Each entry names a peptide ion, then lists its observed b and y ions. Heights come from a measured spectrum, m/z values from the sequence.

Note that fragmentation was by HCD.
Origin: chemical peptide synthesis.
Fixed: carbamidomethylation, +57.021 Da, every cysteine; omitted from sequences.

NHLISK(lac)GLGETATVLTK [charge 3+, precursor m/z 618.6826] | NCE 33
147.11	36	y1
248.16	23	y2
252.11	44	b2
361.24	28	y3
365.19	65	b3
411.73	16	b7^2
460.26	4	y9^2
460.31	13	y4
478.28	45	b4
496.78	3	b9^2
561.36	29	y5
565.31	12	b5
611.82	2	b11^2
632.40	31	y6
733.45	51	y7
747.40	11	b14^2
765.43	48	b6
822.45	100	b7
862.49	17	y8
919.51	86	y9
935.53	13	b8
992.55	8	b9
1032.59	7	y10
1089.61	13	y11
1121.59	4	b10

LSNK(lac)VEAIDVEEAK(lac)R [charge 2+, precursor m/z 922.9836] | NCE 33
175.12	13	y1
201.12	3	b2
315.17	24	b3
375.24	4	y2
446.27	10	y3
515.28	27	b4
575.31	10	y4
614.35	5	b5
704.36	11	y5
743.39	2	b6
765.90	3	y12^2
803.43	26	y6
814.43	3	b7
918.45	51	y7
927.51	2	b8
1031.54	31	y8
1042.54	1	b9
1102.57	44	y9
1231.62	100	y10
1330.68	53	y11
1530.80	7	y12
1644.84	1	y13

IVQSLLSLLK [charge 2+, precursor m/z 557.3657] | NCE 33
147.11	60	y1
213.16	12	b2
260.20	40	y2
341.22	1	b3
373.28	26	y3
428.25	100	b4
500.82	36	y9^2
541.33	47	b5
573.40	49	y5
654.42	14	b6
741.45	34	b7
854.53	16	b8
967.62	2	b9
1000.64	100	y9

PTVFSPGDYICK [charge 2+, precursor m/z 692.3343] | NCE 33
147.11	30	y1
199.11	11	b2
298.18	8	b3
307.14	100	y2
420.23	28	y3
583.29	36	y4
698.32	39	y5

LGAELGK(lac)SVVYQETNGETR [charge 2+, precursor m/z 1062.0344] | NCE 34
171.11	21	b2
175.12	37	y1
242.15	23	b3
276.17	25	y2
371.19	47	b4
462.23	14	y4
484.28	11	b5
576.27	14	y5
677.32	31	y6
806.36	24	y7
934.42	37	y8
1097.49	94	y9
1196.55	89	y10
1295.62	41	y11
1382.65	100	y12
1582.77	24	y13
1639.79	66	y14
1752.88	11	y15

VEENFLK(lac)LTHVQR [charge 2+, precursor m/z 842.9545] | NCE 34
175.12	41	y1
229.12	37	b2
303.18	19	y2
358.16	9	b3
402.25	22	y3
472.20	8	b4
477.28	7	y7^2
533.82	4	y8^2
539.30	34	y4
607.36	5	y9^2
619.27	13	b5
640.35	63	y5
664.38	7	y10^2
728.90	4	y11^2
732.36	4	b6
753.44	83	y6
793.42	5	y12^2
932.47	3	b7
953.55	100	y7
1066.64	76	y8
1213.71	35	y9
1283.66	2	b10
1327.75	21	y10
1382.73	2	b11
1456.79	18	y11
1510.79	12	b12
1585.83	2	y12

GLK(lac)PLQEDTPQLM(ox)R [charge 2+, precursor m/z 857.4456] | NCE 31
171.11	27	b2
175.12	31	y1
322.15	7	y2
371.23	83	b3
503.24	2	y8^2
567.27	3	y9^2
581.37	3	b5
640.33	16	b11^2
660.35	36	y5
672.33	45	y11^2
709.42	9	b6
761.40	27	y6
772.39	10	y12^2
876.42	11	y7
1005.47	23	y8
1133.53	16	y9
1246.61	4	y10
1279.65	89	b11
1343.66	100	y11

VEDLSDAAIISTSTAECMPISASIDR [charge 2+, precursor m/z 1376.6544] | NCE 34
175.12	100	y1
229.12	51	b2
344.15	19	b3
648.33	21	y6
761.42	24	y7
801.36	53	b8
858.47	80	y8
914.45	37	b9
1149.54	30	y10
1278.58	21	y11
1349.62	24	y12
1450.67	34	y13
1537.70	68	y14
1638.75	25	y15
1725.78	80	y16
1838.86	48	y17

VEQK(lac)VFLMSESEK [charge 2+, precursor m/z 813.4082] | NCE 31
147.11	77	y1
229.12	100	b2
357.18	42	b3
363.19	30	y3
492.23	33	y4
557.29	46	b4
579.26	29	y5
656.36	8	b5
710.30	48	y6
740.36	1	b12^2
823.39	27	y7
970.46	80	y8
1069.52	38	y9

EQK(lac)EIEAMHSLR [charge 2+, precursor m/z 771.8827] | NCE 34
175.12	100	y1
258.11	13	b2
288.20	9	y2
375.24	8	y3
458.22	13	b3
587.27	14	b4
700.35	11	b5
714.37	47	y6
1285.66	26	y10

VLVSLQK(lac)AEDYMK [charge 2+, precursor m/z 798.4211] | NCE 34
147.11	41	y1
213.16	100	b2
278.15	10	y2
312.23	9	b3
399.26	7	b4
441.22	21	y3
556.24	13	y4
685.29	17	y5
756.32	35	y6
956.44	35	y7
1084.50	20	y8
1197.58	22	y9
1284.61	62	y10
1383.68	22	y11

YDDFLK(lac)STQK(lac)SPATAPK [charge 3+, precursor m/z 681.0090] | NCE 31
147.11	45	y1
158.10	7	y3^2
244.17	69	y2
279.10	37	b2
292.67	20	y6^2
315.20	34	y3
336.19	9	y7^2
394.12	34	b3
416.25	22	y4
487.29	12	y5
500.28	16	y9^2
541.19	20	b4
550.80	7	y10^2
584.34	96	y6
585.77	1	b9^2
654.28	42	b5
671.37	100	y7
685.83	2	b10^2
694.38	5	y12^2
729.34	13	b11^2
854.39	11	b6
871.49	68	y8
899.43	4	b15^2
947.96	3	b16^2
999.55	23	y9
1100.59	9	y10
1170.53	4	b9
1187.63	18	y11
1370.65	2	b10
1387.74	2	y12

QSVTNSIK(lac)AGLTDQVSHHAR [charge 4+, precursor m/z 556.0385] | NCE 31
175.12	45	y1
216.10	11	b2
246.16	18	y2
260.64	1	y4^2
315.17	15	b3
383.21	20	y3
388.54	2	y10^3
407.54	1	y11^3
416.21	10	b4
417.72	6	y7^2
465.75	1	b8^2
497.93	19	y13^3
501.27	2	b9^2
520.27	17	y4
525.76	39	y9^2
530.26	9	b5
586.32	3	b11^2
607.31	42	y5
610.81	81	y11^2
617.29	17	b6
636.33	1	y17^3
646.33	100	y12^2
694.36	6	b13^2
698.36	1	y19^3
706.37	11	y6
730.37	8	b7
746.39	61	y13^2
802.93	1	y14^2
834.43	11	y7
846.44	2	y15^2
851.44	2	b16^2
903.47	1	y16^2
930.49	1	b8
949.46	10	y8
1003.52	1	y18^2
1050.51	14	y9
1058.55	1	b10
1163.59	1	y10
1220.61	6	y11
1291.65	4	y12

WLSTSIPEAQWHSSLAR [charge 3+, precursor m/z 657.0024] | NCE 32
175.12	19	y1
246.16	2	y2
300.17	26	b2
335.69	6	y6^2
359.24	2	y3
387.20	13	b3
428.72	1	y7^2
446.27	7	y4
488.25	1	b4
492.75	1	y8^2
528.27	22	y9^2
533.30	17	y5
575.28	3	b5
592.79	5	y10^2
641.32	100	y11^2
670.36	22	y6
688.37	1	b6
697.86	4	y12^2
741.38	2	y13^2
791.90	9	y14^2
835.42	17	y15^2
856.44	17	y7
891.96	1	y16^2
914.46	2	b8
984.50	6	y8
985.50	6	b9
1055.54	9	y9
1113.56	2	b10
1184.58	8	y10
1281.63	65	y11
1394.72	1	y12